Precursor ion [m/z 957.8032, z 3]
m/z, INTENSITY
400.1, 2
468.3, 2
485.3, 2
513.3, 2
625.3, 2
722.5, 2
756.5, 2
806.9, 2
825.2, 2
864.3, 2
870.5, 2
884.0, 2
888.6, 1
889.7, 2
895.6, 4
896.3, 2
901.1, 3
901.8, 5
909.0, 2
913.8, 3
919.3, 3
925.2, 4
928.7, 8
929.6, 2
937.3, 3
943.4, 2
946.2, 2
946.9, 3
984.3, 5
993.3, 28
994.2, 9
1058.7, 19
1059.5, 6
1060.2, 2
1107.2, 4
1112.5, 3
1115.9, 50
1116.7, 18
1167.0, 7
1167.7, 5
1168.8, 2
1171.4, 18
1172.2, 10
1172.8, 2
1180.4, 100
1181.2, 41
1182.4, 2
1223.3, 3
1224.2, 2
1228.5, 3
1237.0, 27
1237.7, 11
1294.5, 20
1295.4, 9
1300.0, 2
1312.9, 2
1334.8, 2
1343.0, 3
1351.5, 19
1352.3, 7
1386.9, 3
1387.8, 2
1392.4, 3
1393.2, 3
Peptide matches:
1) VANDIENMEEDTVVSLGFDKELLYK (confident, 99%)
Modified residues: none; Elemental formula: C126H199N29O45S; Mass error: -0.6 ppm; Bond coverage: 12 of 24; Species: Butyrivibrio fibrisolvens; Residues the ladder does not order: D11-V14, S15-L16, G17-K25
Ion assignments: 400.1 b4; 485.3 a5; 513.3 b5; 864.3 y15++; 928.7 y16++; 993.3 y17++; 1058.7 y18++; 1112.5 y9; 1115.9 y19++; 1171.4 y20-H2O++ or y20-NH3++; 1180.4 y20++; 1237.0 y21++; 1294.5 y22++; 1312.9 y11; 1351.5 y23++; 1386.9 y24++

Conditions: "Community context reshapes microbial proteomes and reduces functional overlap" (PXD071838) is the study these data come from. Digested with trypsin. Fragmentation by CID. Fragment masses are of low resolution, good to about 0.5 m/z.